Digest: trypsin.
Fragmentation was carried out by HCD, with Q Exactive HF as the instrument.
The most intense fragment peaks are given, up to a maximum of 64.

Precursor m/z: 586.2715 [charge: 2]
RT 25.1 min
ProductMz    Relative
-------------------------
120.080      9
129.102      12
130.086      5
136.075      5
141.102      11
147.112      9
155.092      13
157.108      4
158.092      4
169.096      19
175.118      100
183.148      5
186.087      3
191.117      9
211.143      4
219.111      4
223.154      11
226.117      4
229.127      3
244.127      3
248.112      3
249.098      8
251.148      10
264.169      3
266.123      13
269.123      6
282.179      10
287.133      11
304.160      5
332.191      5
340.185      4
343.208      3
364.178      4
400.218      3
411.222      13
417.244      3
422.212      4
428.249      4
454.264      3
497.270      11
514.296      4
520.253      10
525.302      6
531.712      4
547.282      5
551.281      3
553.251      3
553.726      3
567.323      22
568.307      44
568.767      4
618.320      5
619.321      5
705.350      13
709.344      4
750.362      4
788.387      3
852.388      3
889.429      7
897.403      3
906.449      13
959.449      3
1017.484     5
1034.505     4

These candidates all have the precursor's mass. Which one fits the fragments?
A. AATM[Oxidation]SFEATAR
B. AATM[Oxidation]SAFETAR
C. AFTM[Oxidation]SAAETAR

Choose C, AFTM[Oxidation]SAAETAR. The b and y ions that match come to 3 for A, 2 for B and 6 for C.

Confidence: 0.99
Assigned peaks: 120.080 is F immonium | 157.108 is y1-H2O | 158.092 is y1-NH3 | 175.118 is y1 | 191.117 is a2 | 219.111 is b2 | 229.127 is y2-NH3 | 547.282 is y5 | 618.320 is y6 | 705.350 is y7 | 788.387 is y8-CH4SO | 852.388 is y8 | 889.429 is y9-CH4SO